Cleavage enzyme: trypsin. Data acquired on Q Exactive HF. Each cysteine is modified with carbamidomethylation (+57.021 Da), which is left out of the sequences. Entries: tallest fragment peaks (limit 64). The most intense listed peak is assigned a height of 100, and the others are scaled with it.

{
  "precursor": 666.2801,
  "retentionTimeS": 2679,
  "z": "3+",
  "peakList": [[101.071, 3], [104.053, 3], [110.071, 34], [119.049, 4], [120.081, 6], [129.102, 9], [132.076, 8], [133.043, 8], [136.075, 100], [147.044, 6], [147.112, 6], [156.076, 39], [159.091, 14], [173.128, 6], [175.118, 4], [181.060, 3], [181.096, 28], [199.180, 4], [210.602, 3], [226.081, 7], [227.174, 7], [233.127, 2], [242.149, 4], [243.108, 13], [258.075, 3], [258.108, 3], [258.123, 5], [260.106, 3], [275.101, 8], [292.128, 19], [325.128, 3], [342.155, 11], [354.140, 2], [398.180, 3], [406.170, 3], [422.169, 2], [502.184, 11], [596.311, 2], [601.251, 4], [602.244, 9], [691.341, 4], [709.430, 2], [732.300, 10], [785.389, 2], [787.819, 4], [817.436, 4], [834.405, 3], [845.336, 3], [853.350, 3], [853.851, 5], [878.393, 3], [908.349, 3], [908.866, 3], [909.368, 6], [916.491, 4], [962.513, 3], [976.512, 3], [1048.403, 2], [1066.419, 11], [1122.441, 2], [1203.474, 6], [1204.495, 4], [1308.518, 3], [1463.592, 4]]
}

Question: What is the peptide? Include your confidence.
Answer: YQNQPYHGTCFVCWH 0.99

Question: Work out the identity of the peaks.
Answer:
| m/z | ion |
|---|---|
| 101.071 | imm(Q) |
| 110.071 | imm(H) |
| 120.081 | imm(F) |
| 133.043 | imm(C(cam)) |
| 136.075 | imm(Y) |
| 156.076 | y1 |
| 159.091 | imm(W) |
| 243.108 | internal QN |
| 260.106 | internal VC |
| 275.101 | b2-NH3 |
| 292.128 | b2 |
| 342.155 | y2 |
| 398.180 | internal PYH |
| 406.170 | b3 |
| 502.184 | y3 |
| 601.251 | y4 |
| 602.244 | y9++ |
| 732.300 | y11++ |
| 787.819 | y12-NH3++ |
| 853.350 | y13++ |
| 853.851 | y13++ isotope |
| 908.349 | y6 |
| 908.866 | y14-NH3++ |
| 909.368 | y14-NH3++ isotope |
| 1048.403 | y8-H2O |
| 1066.419 | y8 |
| 1203.474 | y9 |
| 1463.592 | y11 |

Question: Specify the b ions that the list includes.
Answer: b2 and b3.

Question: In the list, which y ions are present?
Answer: y1, y2, y3, y4, y6, y8, y9, y11 and y13.